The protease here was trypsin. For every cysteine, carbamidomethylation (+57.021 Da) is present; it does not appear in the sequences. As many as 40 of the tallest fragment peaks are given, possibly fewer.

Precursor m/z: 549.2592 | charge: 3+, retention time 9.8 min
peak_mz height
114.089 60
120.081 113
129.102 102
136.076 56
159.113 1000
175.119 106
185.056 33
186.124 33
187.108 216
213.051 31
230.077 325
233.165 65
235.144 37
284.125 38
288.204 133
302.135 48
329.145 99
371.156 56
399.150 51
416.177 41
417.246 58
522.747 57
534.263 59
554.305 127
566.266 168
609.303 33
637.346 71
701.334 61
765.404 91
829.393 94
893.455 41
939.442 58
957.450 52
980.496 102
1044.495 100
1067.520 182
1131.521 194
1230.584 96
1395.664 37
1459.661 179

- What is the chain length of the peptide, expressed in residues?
  The peptide has 14 residues.

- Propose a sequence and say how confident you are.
  SVDNVSSQQM[+15.9949]HEIR 99%

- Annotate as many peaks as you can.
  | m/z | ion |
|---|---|
| 159.11 | a2 |
| 175.12 | y1 |
| 187.11 | b2 |
| 230.08 | int(DN) |
| 284.13 | b3-H2O |
| 288.20 | y2 |
| 302.14 | b3 |
| 329.15 | int(VDN) |
| 399.15 | b4-NH3 |
| 416.18 | b4 |
| 417.25 | y3 |
| 522.75 | y8(2+) |
| 534.26 | y9-CH4SO(2+) |
| 554.31 | y4 |
| 566.27 | y9(2+) |
| 637.35 | y5-CH4SO |
| 701.33 | y5 |
| 765.40 | y6-CH4SO |
| 829.39 | y6 |
| 893.46 | y7-CH4SO |
| 939.44 | y7-H2O |
| 957.45 | y7 |
| 980.50 | y8-CH4SO |
| 1044.50 | y8 |
| 1067.52 | y9-CH4SO |
| 1131.52 | y9 |
| 1230.58 | y10 |
| 1395.66 | y12-CH4SO |
| 1459.66 | y12 |

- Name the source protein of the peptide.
  60S acidic ribosomal protein P0 (SMACR_00356, A0A8S8ZQ76), residues 29 to 42.

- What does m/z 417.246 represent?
  m/z 417.246 is labelled y3, which refers to the last 3 residues (EIR), charge 1+.